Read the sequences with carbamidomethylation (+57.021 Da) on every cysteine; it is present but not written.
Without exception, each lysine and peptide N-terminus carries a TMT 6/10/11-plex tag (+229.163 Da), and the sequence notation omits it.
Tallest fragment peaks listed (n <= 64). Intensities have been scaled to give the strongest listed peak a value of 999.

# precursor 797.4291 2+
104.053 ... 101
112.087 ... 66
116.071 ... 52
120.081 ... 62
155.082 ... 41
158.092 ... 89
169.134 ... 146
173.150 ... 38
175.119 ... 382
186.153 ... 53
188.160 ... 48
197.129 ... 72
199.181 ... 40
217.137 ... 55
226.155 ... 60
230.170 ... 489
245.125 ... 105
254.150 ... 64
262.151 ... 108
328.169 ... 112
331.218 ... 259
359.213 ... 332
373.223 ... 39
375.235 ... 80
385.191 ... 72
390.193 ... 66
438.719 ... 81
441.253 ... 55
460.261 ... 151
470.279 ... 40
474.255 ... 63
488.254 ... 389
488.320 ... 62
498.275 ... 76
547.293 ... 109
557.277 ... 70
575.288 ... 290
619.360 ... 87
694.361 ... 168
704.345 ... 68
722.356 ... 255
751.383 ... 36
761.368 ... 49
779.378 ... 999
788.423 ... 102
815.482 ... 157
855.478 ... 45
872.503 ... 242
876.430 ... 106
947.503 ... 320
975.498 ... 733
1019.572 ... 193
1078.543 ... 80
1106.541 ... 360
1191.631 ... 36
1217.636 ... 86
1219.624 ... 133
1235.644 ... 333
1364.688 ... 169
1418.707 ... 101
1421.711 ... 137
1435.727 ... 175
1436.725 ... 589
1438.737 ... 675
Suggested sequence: EESFGPVMIISR - very strong, 99%
Molecular formula: C68[13C]4H117N16[15N]O21S
Theoretical neutral mass: 1592.8435 Da
Precursor error: +0.1 ppm
Matched intensity: 76%
Bond coverage: 11 of 11
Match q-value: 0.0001
Source protein: Cytosolic 10-formyltetrahydrofolate dehydrogenase (ALDH1L1, O75891)
Precursor neutral mass: 1592.844 Da
Marked peaks: b5 (779.38); b7 (975.50); tag ion (230.17); b2 (488.25); y1 (175.12); b8 (1106.54); y11 (1235.64); b1 (359.21); a7 (947.50); b3 (575.29); a1 (331.22); b4 (722.36); y8 (872.50); y9 (1019.57); a4 (694.36); y7 (815.48); a2 (460.26); int. PV-CO (169.13); b9 (1219.62); int. PVM (328.17); a3 (547.29); y2 (262.15); b6 (876.43); y2-NH3 (245.13); precursor-H2O++ (788.42); Imm-M (104.05); y1-NH3 (158.09); y5 (619.36); y11-H2O (1217.64); a8 (1078.54); y3 (375.24); int. PV (197.13); int. GPVM (385.19); b3-H2O (557.28); b4-H2O (704.35); Imm-R-NH3 (112.09); int. GPV (254.15); y4 (488.32); Imm-F (120.08); int. PVMI (441.25); b5-H2O (761.37); y8-NH3 (855.48); int. GP (155.08); a5 (751.38); a9 (1191.63)

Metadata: The sample derives from Homo sapiens. The sample: material: secretome (cell culture supernatant). Enzyme: trypsin. Spectra were acquired on Q Exactive.